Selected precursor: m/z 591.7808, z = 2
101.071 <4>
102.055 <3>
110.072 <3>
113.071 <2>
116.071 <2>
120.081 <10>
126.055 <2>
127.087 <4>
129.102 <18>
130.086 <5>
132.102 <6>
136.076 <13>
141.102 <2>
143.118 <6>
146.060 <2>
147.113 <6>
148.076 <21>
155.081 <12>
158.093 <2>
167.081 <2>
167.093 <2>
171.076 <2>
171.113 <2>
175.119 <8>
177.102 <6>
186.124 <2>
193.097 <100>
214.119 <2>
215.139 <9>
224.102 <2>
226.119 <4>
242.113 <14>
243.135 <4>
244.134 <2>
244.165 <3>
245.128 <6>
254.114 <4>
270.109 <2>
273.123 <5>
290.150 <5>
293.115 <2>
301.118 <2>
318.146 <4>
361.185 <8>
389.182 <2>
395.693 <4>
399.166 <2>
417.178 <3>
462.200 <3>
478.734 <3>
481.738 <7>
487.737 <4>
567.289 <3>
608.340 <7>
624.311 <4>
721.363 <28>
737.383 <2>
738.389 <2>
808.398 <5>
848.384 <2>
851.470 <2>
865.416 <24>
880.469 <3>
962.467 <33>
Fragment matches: 175.119 -> y1, 567.289 -> y5, 624.311 -> y6, 721.363 -> y7, 361.185 -> y7²⁺, 808.398 -> y8, 865.416 -> y9, 962.467 -> y10, 481.738 -> y10²⁺, 318.146 -> b2, 462.200 -> b4, 158.093 -> y1-NH3, 395.693 -> y8-H2O²⁺, 848.384 -> y9-NH3, 193.097 -> a1, 290.150 -> a2, 127.087 -> PG-CO internal, 155.081 -> PG internal, 224.102 -> PGS-H2O internal, 242.113 -> PGS internal, 136.076 -> imm(Y)
Candidates: {"(+57.02)-YPGSPGSYAAR": "85%"}
Bond coverage: 7 of 10
Protein: Glutaminyl-peptide cyclotransferase (QPCT, Q16769)
Neutral mass: 1181.547 Da
Order taken from the database: S7-A10

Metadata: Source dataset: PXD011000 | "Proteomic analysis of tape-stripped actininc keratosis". The specimen is from Homo sapiens. Experimental condition: material: skin stratum corneum (tape strip); clinical group: actinic keratosis lesion. The protease here was trypsin. The measurements used Q Exactive as the mass spectrometer and HCD for fragmentation.